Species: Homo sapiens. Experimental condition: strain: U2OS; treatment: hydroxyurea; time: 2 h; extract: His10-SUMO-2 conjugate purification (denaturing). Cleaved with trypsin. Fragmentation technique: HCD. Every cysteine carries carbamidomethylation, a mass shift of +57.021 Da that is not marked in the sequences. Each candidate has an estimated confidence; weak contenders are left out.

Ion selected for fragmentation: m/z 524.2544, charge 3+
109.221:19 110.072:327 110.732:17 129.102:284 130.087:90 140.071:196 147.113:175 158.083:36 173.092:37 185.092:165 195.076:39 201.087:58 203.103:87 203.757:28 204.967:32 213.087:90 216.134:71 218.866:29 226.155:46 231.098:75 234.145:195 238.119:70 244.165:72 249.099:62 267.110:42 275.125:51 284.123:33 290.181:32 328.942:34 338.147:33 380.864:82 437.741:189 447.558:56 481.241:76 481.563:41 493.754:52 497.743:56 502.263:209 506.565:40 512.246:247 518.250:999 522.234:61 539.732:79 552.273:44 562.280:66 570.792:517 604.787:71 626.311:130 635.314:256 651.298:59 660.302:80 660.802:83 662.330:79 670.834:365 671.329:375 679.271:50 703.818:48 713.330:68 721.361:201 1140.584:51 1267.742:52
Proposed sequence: ETAEHENRELQSK - 0.99
Share of listed intensity explained: 71%
Cleavages seen: 8 of 12
Precursor neutral mass: 1569.741 Da
Assignments: 110.072 = immonium H; 129.102 = y1-H2O+; 130.087 = y1-NH3+; 147.113 = y1+; 173.092 = y3-NH3++; 201.087 = internal-AE; 203.103 = a2+; 213.087 = b2-H2O+; 216.134 = y2-H2O+; 231.098 = b2+; 234.145 = y2+; 249.099 = internal-EH-H2O; 267.110 = internal-EH; 284.123 = b3-H2O+; 338.147 = internal-AEH; 437.741 = y7++; 447.558 = y11+++; 481.241 = y12+++; 493.754 = y8-NH3++; 502.263 = y8++; 518.250 = p-H2O+++; 539.732 = b9-H2O++; 562.280 = y9-NH3++; 570.792 = y9++; 626.311 = y10-H2O++; 635.314 = y10++; 660.302 = b11-H2O++; 660.802 = b11-NH3++; 670.834 = y11++; 679.271 = b6-H2O+; 703.818 = b12-H2O++; 721.361 = y12++; 1140.584 = y9+